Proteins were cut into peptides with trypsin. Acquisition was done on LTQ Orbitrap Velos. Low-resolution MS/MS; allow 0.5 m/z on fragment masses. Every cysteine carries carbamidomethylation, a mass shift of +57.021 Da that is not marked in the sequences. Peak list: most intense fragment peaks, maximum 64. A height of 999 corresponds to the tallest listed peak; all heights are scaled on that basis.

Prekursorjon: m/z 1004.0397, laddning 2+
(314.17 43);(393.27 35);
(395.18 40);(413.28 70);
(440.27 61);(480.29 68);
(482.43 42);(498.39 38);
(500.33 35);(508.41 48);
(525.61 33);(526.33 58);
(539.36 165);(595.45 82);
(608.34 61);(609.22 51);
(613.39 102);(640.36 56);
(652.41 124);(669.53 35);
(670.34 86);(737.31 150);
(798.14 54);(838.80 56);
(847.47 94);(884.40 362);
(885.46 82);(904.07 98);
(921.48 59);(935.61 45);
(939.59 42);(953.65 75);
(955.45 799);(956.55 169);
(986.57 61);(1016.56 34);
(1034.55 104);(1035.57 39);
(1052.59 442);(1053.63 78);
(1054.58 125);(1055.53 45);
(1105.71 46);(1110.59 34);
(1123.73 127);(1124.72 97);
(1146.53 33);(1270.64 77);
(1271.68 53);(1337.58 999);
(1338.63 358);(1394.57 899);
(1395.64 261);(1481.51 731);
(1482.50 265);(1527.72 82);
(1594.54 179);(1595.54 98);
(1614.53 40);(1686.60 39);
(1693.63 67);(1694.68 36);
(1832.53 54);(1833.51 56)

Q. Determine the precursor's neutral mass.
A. 2006.065 Da, from (m/z − 1.00728) × 2.

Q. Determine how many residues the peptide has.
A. Peptide length = 18 residues.

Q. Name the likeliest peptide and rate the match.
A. SLIVLSGPWVAFEQSAFR [almost certain]

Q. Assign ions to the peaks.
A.
* 314.17 = b3+
* 393.27 = y3+
* 395.18 = b4-H2O+
* 413.28 = b4+
* 480.29 = y4+
* 498.39 = a5+
* 508.41 = b5-H2O+
* 526.33 = b5+
* 595.45 = b6-H2O+
* 608.34 = y5+
* 613.39 = b6+
* 652.41 = b7-H2O+
* 669.53 = y11++
* 670.34 = b7+
* 737.31 = y6+
* 847.47 = y15++
* 884.40 = y7+
* 885.46 = y7+ iso1
* 904.07 = y16++
* 935.61 = b9-H2O+
* 953.65 = b9+
* 955.45 = y8+
* 956.55 = y8+ iso1
* 1034.55 = b10-H2O+
* 1052.59 = b10+
* 1053.63 = b10+ iso1
* 1054.58 = y9+
* 1055.53 = y9+ iso1
* 1105.71 = b11-H2O+
* 1123.73 = b11+
* 1124.72 = b11+ iso1
* 1270.64 = b12+
* 1271.68 = b12+ iso1
* 1337.58 = y11+
* 1338.63 = y11+ iso1
* 1394.57 = y12+
* 1395.64 = y12+ iso1
* 1481.51 = y13+
* 1482.50 = y13+ iso1
* 1527.72 = b14+

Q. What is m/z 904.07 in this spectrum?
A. The signal at m/z 904.07 is annotated y16++: the last 16 residues (IVLSGPWVAFEQSAFR), charge 2+.

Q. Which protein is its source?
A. Beta-crystallin B1 (Crybb1, P02523), residues 91 to 108.

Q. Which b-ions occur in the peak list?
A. b3, b4, b5, b6, b7, b9, b10, b11, b12 and b14.